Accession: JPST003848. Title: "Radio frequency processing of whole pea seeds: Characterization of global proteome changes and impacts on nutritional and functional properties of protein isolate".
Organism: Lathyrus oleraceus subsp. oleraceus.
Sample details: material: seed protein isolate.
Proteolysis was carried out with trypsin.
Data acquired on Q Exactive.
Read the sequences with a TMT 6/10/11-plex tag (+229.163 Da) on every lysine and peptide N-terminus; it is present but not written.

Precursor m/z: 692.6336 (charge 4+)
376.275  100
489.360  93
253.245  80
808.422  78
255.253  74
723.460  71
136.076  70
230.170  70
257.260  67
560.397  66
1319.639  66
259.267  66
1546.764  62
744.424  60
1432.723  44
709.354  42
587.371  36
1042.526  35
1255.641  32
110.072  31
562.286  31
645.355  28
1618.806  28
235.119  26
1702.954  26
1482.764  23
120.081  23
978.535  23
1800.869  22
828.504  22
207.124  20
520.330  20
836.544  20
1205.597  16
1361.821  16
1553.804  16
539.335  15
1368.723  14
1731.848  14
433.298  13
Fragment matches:
y1	376.275
y2	489.360
y3	560.397
y4	723.460
y5	836.544
b3	562.286
b4	709.354
b5	808.422
b7	1042.526
b8	1205.597
b9	1319.639
b10	1432.723
b11	1546.764
b13	1731.848
b4-CH4SO	645.355
b5-CH4SO	744.424
b7-CH4SO	978.535
b9-CH4SO	1255.641
b10-CH4SO	1368.723
b11-CH4SO	1482.764
b12-CH4SO	1553.804
b14-H2O	1800.869
internal PH-CO	207.124
internal PH	235.119
Imm-H	110.072
Imm-F	120.081
Imm-Y	136.076
tag ion	230.170
Ranking:
1) NAM(+15.99)FVPHYNLNANSIIYALK - near certain, 99%
Modifications: oxidation on M3
Elemental formula: C122[13C]8H201N29[15N]2O33S
Theoretical neutral mass: 2766.4933 Da
Precursor error: +4.3 ppm
Backbone bonds with an ion: 14 of 19
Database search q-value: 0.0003